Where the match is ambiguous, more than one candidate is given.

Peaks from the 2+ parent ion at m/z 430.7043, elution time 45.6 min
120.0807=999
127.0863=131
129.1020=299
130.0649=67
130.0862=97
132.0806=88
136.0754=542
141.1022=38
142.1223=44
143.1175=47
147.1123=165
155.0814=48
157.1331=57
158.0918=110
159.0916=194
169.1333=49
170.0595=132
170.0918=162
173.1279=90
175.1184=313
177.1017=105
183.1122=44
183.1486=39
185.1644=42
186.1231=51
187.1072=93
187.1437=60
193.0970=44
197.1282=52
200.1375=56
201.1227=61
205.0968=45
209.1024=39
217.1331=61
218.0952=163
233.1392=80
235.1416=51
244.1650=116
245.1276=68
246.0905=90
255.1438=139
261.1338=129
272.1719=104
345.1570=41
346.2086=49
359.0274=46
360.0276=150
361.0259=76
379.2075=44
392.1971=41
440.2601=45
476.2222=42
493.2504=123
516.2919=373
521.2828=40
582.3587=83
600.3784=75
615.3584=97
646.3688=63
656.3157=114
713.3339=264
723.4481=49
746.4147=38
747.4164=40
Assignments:
175.1184	y1 +R
379.2075	y3 +FG
493.2504	y4 +N
656.3157	y5 +Y
713.3339	y6 +G
205.0968	b2 +FG
158.0918	y1-NH3
476.2222	y4-NH3
177.1017	a2
120.0807	imm F
136.0754	imm Y
Top candidate: FGYNFGR
Probability: 0.98
Not ruled out: none found
Modifications: none
Monoisotopic mass: 859.3977 Da
Error: -4.2 ppm
Protein match: Phosphoenolpyruvate carboxykinase [GTP], mitochondrial (Pck2, Q8BH04)
Protein positions: 504-510
Species: Mus musculus
Observed mass: 859.394 Da
Cleavage: one end was not made by the enzyme
Residues whose order the peaks leave open: F5-G6

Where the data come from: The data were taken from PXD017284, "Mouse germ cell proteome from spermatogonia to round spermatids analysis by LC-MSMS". Organism of origin: Mus musculus. Sample details: material: male germ cells; fraction: fraction 5. The digesting enzyme was trypsin. Instrument: Q Exactive HF; fragmentation: HCD.